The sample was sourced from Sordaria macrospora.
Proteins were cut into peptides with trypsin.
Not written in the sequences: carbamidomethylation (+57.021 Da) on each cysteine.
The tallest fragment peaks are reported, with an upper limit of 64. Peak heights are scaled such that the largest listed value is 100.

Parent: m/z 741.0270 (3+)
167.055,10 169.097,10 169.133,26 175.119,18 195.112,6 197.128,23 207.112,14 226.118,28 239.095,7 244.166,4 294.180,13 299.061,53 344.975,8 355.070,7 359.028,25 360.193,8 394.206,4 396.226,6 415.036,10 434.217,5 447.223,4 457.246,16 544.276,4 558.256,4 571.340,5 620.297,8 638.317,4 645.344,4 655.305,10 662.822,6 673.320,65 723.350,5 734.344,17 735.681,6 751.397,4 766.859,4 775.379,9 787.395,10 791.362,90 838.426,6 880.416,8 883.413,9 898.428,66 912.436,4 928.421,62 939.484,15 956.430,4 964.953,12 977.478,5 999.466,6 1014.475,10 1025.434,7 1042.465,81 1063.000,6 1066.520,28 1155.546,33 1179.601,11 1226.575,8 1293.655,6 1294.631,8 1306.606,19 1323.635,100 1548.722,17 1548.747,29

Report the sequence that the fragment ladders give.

The precursor at m/z 741.0270 with charge 3+ has a neutral mass of 2220.059 Da.

In the y series, reading runs from the C-terminus and begins at water plus a proton (19.018):
y1 175.119: +156.101 = R
y3 434.217: +259.098 = a gap, perhaps C(+57.02) + V, or M + Q
y4 620.297: +186.080 = W
y5 734.344: +114.047 = N
y6 791.362: +57.018 = G
y7 928.421: +137.059 = H
y8 1042.465: +114.044 = N
y9 1155.546: +113.081 = L/I
y10 1226.575: +71.029 = A
y11 1323.635: +97.060 = P
y13 1548.747: +225.112 = a gap, perhaps P + Q
Intact peptide (MH+) less the final y ion: 672.32 = a gap that this step does not resolve

b-ion ladder, read starting at the N-terminus, from a single proton (1.007):
b2 195.112: +194.105 = possibly P + P
b3 294.180: +99.068 = V
b4 457.246: +163.066 = Y
b5 544.276: +87.030 = S
b6 673.320: +129.044 = E
b8 898.428: +225.108 = a gap, perhaps P + Q
b10 1066.520: +168.092 = a gap, perhaps A + P
b11 1179.601: +113.081 = L/I
b12 1293.655: +114.054 = N

Combined: [194.105 Da]VYSE[225.108 Da]PALNHGNW[259.098 Da]R. These steps give only the mass of each gap. Read L as L or I.

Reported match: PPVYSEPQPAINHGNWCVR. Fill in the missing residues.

PP accounts for the 194.105 gap (calc. 194.106).
PQ accounts for the 225.108 gap (calc. 225.111).
C(cam)V accounts for the 259.098 gap (calc. 259.099).
The peptide's calculated mass is 2220.053 Da.

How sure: confident
Fragment matches: 169.097 -> int. PA, 169.133 -> int. PV-CO, 175.119 -> y1, 195.112 -> b2, 197.128 -> int. PV, 226.118 -> int. PQ, 294.180 -> b3, 360.193 -> int. PVY, 394.206 -> int. PQPA, 396.226 -> int. PAIN, 434.217 -> y3, 447.223 -> int. PVYS, 457.246 -> b4, 544.276 -> b5, 620.297 -> y4, 655.305 -> b6-H2O, 673.320 -> b6, 734.344 -> y5, 791.362 -> y6, 880.416 -> b8-H2O, 898.428 -> b8, 928.421 -> y7, 977.478 -> b9-H2O, 1025.434 -> y8-NH3, 1042.465 -> y8, 1066.520 -> b10, 1155.546 -> y9, 1179.601 -> b11, 1226.575 -> y10, 1293.655 -> b12, 1306.606 -> y11-NH3, 1323.635 -> y11, 1548.747 -> y13